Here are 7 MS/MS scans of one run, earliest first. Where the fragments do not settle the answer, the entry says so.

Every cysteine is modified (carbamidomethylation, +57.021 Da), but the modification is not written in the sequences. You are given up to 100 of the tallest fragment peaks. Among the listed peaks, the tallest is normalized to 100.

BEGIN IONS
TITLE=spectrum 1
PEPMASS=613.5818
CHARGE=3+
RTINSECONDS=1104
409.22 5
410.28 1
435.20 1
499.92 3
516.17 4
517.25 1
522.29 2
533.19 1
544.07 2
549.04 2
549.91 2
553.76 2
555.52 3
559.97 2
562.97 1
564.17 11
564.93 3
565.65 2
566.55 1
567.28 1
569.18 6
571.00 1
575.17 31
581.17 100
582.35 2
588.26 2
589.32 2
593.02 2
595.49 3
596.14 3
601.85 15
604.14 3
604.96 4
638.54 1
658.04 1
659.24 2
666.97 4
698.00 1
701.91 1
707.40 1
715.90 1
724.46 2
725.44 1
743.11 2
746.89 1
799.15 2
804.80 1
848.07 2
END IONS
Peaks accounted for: 409.22 y3+; 724.46 y6+; 848.07 y15++; 601.85 b12++; 666.97 b14-H3PO4++; 581.17 precursor-H3PO4+++; 410.28 y3+ M+1; 725.44 y6+ M+1
ID: GSSDGRGS[+79.9663]DSESDLPHR [low]; alternatively GSSDGRGSDS[+79.9663]ESDLPHR [low]; alternatively GSSDGRGSDSES[+79.9663]DLPHR [very low]

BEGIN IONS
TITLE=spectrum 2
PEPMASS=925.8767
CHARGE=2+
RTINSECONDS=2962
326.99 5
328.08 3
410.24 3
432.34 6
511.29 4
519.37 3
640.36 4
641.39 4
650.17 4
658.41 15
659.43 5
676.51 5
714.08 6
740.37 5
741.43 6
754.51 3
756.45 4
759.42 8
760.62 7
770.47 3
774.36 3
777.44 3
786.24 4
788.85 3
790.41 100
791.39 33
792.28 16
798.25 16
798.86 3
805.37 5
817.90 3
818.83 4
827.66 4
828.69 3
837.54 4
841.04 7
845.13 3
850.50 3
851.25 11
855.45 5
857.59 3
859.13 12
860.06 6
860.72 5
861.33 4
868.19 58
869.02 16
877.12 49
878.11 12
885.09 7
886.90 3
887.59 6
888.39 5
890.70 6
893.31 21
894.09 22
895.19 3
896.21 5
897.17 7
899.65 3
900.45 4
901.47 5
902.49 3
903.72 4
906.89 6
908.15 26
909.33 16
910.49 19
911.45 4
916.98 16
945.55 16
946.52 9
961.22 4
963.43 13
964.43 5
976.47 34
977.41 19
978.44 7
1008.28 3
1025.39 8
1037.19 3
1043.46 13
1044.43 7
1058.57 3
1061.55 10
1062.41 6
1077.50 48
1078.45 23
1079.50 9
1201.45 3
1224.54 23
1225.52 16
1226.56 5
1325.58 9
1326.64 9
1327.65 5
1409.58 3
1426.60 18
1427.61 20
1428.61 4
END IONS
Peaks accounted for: 432.34 y3+; 790.41 y6+; 976.47 y8+; 1077.50 y9+; 1224.54 y10+; 1325.58 y11+; 1426.60 y12+; 774.36 b7+; 1061.55 b10+; 901.47 y7-H2O+; 1409.58 y12-NH3+; 676.51 b7-H3PO4+; 777.44 b8-H3PO4+; 963.43 b10-H3PO4+; 1043.46 b10-H2O+; 877.12 precursor-H3PO4++; 916.98 precursor-H2O++; 791.39 y6+ M+1; 964.43 b10-H3PO4+ M+1; 977.41 y8+ M+1; 1044.43 b10-H2O+ M+1; 1062.41 b10+ M+1; 1078.45 y9+ M+1; 1225.52 y10+ M+1; 1326.64 y11+ M+1; 1427.61 y12+ M+1
ID: AS[+79.9663]SVTTFTGEPNM[+15.9949]CPR [low]; alternatively ASS[+79.9663]VTTFTGEPNM[+15.9949]CPR [low]

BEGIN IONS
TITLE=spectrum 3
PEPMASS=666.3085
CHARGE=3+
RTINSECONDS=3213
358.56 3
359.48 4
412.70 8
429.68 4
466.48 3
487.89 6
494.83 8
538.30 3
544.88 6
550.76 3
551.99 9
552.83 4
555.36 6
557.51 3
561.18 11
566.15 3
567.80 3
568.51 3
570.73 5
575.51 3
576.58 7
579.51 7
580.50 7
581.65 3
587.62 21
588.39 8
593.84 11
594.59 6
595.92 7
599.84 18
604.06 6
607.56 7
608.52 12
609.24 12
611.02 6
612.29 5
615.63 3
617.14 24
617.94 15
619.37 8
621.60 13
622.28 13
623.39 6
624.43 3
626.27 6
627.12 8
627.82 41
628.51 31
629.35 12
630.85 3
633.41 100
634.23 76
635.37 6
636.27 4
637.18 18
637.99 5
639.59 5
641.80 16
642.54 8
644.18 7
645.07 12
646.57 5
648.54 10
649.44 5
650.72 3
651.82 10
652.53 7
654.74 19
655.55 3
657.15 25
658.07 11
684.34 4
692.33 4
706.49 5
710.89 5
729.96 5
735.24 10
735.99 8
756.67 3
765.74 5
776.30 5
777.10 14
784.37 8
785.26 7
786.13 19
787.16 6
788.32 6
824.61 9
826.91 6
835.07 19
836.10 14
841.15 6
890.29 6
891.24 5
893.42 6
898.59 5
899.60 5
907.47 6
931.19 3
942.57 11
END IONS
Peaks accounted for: 587.62 y11++; 637.18 y12++; 784.37 y14++; 835.07 y15++; 599.84 y16+++; 942.57 y17++; 627.82 y12-H2O++; 786.13 y15-H3PO4++; 561.18 y5-H2O+ or b10-H2O++; 633.41 precursor-H3PO4+++
ID: ISQTS[+79.9663]QVSIDAAHGYSPR [low]; alternatively ISQTSQVS[+79.9663]IDAAHGYSPR [low]

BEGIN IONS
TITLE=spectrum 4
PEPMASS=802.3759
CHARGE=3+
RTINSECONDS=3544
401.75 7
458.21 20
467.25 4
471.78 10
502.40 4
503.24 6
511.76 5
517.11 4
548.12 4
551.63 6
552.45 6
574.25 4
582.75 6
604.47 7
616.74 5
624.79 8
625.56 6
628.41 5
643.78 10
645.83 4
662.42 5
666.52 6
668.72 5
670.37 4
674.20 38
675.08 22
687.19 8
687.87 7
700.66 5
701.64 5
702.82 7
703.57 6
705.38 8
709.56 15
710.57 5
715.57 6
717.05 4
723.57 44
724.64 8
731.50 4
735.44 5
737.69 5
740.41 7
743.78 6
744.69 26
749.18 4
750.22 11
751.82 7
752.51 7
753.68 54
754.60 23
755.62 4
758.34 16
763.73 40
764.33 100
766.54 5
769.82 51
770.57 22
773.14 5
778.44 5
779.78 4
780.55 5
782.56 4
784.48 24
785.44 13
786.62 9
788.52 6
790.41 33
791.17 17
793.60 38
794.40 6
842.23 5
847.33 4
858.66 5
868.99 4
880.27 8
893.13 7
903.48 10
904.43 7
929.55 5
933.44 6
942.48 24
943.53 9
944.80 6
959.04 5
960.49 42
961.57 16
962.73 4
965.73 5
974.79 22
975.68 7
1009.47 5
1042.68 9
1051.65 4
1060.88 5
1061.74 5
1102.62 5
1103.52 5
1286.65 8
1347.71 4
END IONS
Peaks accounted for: 705.38 y7+; 903.48 y9+; 960.49 y10+; 687.87 y14++; 744.69 y15++; 662.42 b6+; 790.41 b8+; 1102.62 b11+; 723.57 b14++; 784.48 y8-H2O+; 942.48 y10-H2O+; 1286.65 y13-NH3+; 624.79 b13-H3PO4++; 1347.71 b14-H3PO4+; 702.82 b15-H3PO4++; 753.68 b16-H3PO4++; 793.60 b16-H2O++; 674.20 b13++ or b14-H3PO4++; 769.82 precursor-H3PO4+++; 785.44 y8-H2O+ M+1; 904.43 y9+ M+1; 943.53 y10-H2O+ M+1; 961.57 y10+ M+1
ID: AAS[+79.9663]PVRGAQLAEDVGTPTGGGEER [high]
Calculated mass: 2404.1020 Da
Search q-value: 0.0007

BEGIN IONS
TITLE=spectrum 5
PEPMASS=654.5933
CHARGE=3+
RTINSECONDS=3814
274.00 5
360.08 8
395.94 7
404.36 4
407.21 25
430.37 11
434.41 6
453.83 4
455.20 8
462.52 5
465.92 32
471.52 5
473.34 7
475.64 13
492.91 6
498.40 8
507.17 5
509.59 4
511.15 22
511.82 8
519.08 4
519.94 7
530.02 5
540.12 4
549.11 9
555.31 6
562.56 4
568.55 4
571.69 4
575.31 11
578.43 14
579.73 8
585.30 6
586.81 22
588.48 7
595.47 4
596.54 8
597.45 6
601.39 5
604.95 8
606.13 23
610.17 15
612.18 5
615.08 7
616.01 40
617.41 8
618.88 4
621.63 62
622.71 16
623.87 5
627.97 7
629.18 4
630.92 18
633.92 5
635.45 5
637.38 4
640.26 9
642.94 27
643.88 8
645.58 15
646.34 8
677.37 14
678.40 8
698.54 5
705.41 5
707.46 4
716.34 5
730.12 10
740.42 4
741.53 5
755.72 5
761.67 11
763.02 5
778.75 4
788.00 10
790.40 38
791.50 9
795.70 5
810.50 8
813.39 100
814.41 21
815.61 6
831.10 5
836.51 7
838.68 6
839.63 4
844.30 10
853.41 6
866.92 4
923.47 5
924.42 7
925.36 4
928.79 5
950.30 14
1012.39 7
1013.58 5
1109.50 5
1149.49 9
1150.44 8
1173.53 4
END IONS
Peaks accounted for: 498.40 y4+; 585.30 y5+; 716.34 y6+; 813.39 y7+; 407.21 y7++; 1012.39 y9+; 586.81 y10++; 707.46 y12++; 844.30 y14++; 549.11 b4+; 677.37 b5+; 790.40 b6+; 950.30 b7+; 511.15 b8++; 1149.49 b9+; 575.31 b9++; 621.63 precursor-H3PO4+++; 791.50 b6+ M+1; 814.41 y7+ M+1; 1013.58 y9+ M+1; 1150.44 b9+ M+1
ID: DCLCQLCAQPMSSS[+79.9663]PK [medium]; alternatively DCLCQLCAQPMSS[+79.9663]SPK [very low]; alternatively DCLCQLCAQPMS[+79.9663]SSPK [very low]

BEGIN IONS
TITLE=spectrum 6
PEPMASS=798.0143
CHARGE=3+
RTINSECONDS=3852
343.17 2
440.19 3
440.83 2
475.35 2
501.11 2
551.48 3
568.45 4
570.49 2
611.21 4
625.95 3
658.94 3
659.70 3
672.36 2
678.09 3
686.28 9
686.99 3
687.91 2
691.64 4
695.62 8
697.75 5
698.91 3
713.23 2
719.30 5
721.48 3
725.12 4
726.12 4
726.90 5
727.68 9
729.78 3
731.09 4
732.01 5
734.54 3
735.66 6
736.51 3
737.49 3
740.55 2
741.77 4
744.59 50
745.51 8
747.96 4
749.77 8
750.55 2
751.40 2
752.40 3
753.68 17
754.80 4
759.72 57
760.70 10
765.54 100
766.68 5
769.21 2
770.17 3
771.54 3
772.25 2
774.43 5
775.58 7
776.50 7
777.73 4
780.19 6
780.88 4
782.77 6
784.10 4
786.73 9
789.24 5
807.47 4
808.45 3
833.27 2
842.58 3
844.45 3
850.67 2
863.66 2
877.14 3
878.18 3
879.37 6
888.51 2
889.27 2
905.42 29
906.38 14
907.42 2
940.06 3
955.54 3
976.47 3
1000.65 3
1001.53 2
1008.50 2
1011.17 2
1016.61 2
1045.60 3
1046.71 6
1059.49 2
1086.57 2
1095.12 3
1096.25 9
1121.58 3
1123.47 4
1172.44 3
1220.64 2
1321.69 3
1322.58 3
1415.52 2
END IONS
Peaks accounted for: 551.48 y5+; 695.62 y7+; 1046.71 y10+; 1220.64 y12+; 744.59 y15++; 905.42 b8+; 749.77 b22+++; 807.47 b8-H3PO4+; 765.54 precursor-H3PO4+++; 906.38 b8+ M+1
ID: [-17.0265]-QGGRCS[+79.9663]PVPGLSSS[+79.9663]PSGSPLHGK [low]; alternatively [-17.0265]-QGGRCS[+79.9663]PVPGLS[+79.9663]SSPSGSPLHGK [very low]; alternatively [-17.0265]-QGGRCS[+79.9663]PVPGLSS[+79.9663]SPSGSPLHGK [very low]

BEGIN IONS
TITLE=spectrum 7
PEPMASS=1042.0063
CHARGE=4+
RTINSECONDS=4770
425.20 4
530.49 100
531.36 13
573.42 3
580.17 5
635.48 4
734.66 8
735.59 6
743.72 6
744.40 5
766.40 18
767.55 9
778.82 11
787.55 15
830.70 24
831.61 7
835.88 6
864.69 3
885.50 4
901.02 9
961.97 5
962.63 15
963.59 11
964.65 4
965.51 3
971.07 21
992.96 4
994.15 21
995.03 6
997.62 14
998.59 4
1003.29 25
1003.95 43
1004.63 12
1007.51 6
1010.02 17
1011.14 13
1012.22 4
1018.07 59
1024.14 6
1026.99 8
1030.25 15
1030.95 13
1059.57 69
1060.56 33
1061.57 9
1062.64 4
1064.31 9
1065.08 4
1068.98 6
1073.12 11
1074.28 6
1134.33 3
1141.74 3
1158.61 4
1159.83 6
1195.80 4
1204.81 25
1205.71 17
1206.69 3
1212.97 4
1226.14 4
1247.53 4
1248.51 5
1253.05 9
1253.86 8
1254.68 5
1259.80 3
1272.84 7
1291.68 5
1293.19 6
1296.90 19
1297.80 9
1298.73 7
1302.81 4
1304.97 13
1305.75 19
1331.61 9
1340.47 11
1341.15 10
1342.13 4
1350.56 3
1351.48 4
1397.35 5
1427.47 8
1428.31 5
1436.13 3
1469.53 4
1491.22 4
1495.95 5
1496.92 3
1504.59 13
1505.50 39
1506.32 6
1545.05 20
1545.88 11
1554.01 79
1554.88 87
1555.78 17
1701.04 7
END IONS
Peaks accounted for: 425.20 y3+; 766.40 y6+; 1059.57 y9+; 530.49 y9++; 1158.61 y10+; 1296.90 y24++; 1340.47 y25++; 1304.97 y37+++; 787.55 b15++; 1073.12 b21++; 901.02 b26+++; 1003.29 b29+++; 1554.01 b30++; 1204.81 b24-H3PO4++; 1003.95 b30-H3PO4+++; 962.63 y8+ or y17++; 1504.59 b29++ or b30-H3PO4++; 767.55 y6+ M+1; 1060.56 y9+ M+1
ID: RPHHSQPASACGSLSPASQTSPPS[+79.9663]PPPPLVPPVPEDLHR [low]; alternatively RPHHSQPASACGSLSPASQTS[+79.9663]PPSPPPPLVPPVPEDLHR [very low]; alternatively RPHHSQPASACGSLSPAS[+79.9663]QTSPPSPPPPLVPPVPEDLHR [very low]

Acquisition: The sample was sourced from Mus musculus. The study asks how aging changes the heart proteome and phosphoproteome in mice, and whether the mitochondria-targeted peptide elamipretide (SS-31) reverses these changes. Hearts from young mice, old mice, and old mice treated with elamipretide for 8 weeks were analysed by label-free shotgun proteomics. Sample details: material: heart; extract: phosphopeptide enrichment (Fe-IMAC); method: LTQ Orbitrap Velos, CID ion trap MS/MS. Protein cleavage by trypsin. Fragmentation | CID. Fragments were measured at unit resolution, so match them within 0.5 m/z.